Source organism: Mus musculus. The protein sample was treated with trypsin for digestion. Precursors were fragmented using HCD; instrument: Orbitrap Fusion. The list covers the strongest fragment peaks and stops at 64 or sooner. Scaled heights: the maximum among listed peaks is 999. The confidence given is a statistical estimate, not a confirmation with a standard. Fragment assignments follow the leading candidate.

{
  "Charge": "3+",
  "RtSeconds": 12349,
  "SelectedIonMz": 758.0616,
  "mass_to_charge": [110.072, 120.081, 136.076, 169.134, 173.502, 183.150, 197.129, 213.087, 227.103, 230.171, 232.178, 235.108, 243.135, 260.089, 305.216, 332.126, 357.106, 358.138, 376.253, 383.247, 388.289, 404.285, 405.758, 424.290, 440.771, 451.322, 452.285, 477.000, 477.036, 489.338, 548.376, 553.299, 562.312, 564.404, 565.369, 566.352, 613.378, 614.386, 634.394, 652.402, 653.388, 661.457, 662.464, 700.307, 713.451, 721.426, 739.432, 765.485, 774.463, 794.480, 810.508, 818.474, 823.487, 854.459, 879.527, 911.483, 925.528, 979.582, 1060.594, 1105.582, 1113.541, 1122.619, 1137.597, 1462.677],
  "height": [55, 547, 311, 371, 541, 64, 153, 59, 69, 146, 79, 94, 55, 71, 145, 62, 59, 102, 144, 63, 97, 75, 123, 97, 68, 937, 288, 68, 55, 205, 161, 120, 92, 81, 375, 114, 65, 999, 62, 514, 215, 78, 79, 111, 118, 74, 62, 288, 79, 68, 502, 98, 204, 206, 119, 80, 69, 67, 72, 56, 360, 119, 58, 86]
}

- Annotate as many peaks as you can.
  y(1) +K[+304.2071] = 451.322, y(2) +Y = 614.386, y(3) +V = 713.451, y(4) +P = 810.508, y(4)(2+) = 405.758, y(5) +D = 925.528, b(1) +[+304.2071]-F = 452.285, b(2) +I = 565.369, b(3) +S = 652.402, b(4) +S = 739.432, b(5) +N[+0.9840] = 854.459, b(6) +G = 911.483, b(8) +SD = 1113.541, b(11) +FSD = 1462.677, b(3)-18 = 634.394, b(4)-18 = 721.426, a(1) = 424.290, internal PV-28 = 169.134, internal PV = 197.129, internal DP = 213.087, internal FS = 235.108, internal SN[+0.9840]G = 260.089, immonium F = 120.081, immonium Y = 136.076, tag ion = 305.216

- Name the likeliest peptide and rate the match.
  [+304.2071]-FISSN[+0.9840]GSDFSDPVYK[+304.2071]
Probability correct: 0.99

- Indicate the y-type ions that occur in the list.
  y1, y2, y3, y4 and y5.

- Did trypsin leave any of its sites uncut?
  None were missed.

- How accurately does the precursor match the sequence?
  Since the calculated m/z is 758.0592, the error works out to +3.2 ppm.

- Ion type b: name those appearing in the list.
  b1, b2, b3, b4, b5, b6, b8 and b11.